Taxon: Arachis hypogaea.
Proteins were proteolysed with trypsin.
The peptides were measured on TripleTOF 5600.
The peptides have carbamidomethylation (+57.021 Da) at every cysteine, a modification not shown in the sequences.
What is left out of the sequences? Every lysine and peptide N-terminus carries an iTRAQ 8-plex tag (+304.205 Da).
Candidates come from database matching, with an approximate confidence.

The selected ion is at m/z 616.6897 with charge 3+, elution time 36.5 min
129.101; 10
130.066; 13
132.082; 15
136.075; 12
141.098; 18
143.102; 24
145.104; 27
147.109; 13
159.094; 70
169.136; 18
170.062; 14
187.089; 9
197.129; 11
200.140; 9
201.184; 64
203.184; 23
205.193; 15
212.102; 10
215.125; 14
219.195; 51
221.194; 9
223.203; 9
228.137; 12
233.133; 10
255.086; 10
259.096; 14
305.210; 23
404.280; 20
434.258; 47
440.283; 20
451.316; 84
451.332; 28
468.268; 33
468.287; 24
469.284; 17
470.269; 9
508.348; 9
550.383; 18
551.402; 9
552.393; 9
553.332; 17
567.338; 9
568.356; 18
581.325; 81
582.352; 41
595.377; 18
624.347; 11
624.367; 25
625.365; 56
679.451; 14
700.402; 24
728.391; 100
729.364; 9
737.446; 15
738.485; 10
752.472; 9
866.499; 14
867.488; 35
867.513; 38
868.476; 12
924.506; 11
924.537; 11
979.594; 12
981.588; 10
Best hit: EFFPVATGLMK
Estimated probability: 0.99
Modifications: only the fixed ones; Elemental formula: C73[13C]14H138N18[15N]2O21S; Monoisotopic mass: 1847.0477 Da; Matched intensity: 35%; Cleavages seen: 7 of 10; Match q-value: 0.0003; Stretches of unproven order: P4-V5, A6-T7, G8-L9
Peak assignments: 305.210 [cleaved tag], 434.258 [b1], 451.316 [y1], 553.332 [a2], 581.325 [b2], 582.352 [y2], 625.365 [y9-H2O²⁺], 700.402 [a3], 728.391 [b3], 752.472 [y4], 924.506 [b5], 924.537 [y6]